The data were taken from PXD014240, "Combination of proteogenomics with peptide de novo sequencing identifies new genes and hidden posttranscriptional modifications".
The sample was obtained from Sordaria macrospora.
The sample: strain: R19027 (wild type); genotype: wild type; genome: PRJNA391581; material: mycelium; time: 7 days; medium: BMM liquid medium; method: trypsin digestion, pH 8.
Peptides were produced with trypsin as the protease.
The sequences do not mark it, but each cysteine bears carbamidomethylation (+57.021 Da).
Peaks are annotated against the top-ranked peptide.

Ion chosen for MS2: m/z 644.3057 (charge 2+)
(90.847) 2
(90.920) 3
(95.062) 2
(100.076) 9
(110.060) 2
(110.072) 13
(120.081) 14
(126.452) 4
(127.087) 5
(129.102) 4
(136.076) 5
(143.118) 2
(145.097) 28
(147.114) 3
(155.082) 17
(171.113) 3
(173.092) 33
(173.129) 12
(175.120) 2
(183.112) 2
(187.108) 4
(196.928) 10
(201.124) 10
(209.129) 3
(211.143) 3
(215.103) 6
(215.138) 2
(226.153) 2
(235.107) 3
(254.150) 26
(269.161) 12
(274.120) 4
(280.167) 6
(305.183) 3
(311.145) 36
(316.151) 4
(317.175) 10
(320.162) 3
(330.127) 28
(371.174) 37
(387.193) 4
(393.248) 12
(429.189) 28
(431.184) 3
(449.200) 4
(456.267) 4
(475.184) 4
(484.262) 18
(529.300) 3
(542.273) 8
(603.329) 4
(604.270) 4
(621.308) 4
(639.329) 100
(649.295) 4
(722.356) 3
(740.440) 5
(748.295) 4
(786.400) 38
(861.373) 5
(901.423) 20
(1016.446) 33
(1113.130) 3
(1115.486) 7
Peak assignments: y5 639.329, y6 786.400, internal-PLC 371.174, b2 173.092, y8 1016.446, y3 429.189, a2 145.097, internal-VDD 330.127, b3-H2O 254.150, y7 901.423, internal-PLCI 484.262, b2-H2O 155.082, imm F 120.081, imm H 110.072, y2 269.161, internal-TV-CO 173.129, internal-TV 201.124, y4 542.273, internal-VD 215.103, b6 649.295, internal-TVD 316.151, internal-DDFP 475.184, internal-VD-CO 187.108, internal-LC 274.120, b4 387.193, y5^2 320.162, internal-PL 211.143, internal-TV-H2O 183.112
Peptide matches:
  ATVDDFPLCIH: 0.99
Modifications: only the fixed ones
Error: +0.3 ppm
Intensity explained: 73%
Backbone bonds with an ion: 8 of 10
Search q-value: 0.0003
Source protein: Uncharacterized protein (SMACR_05514, A0A8S8ZXK1)
Taxon: Sordaria macrospora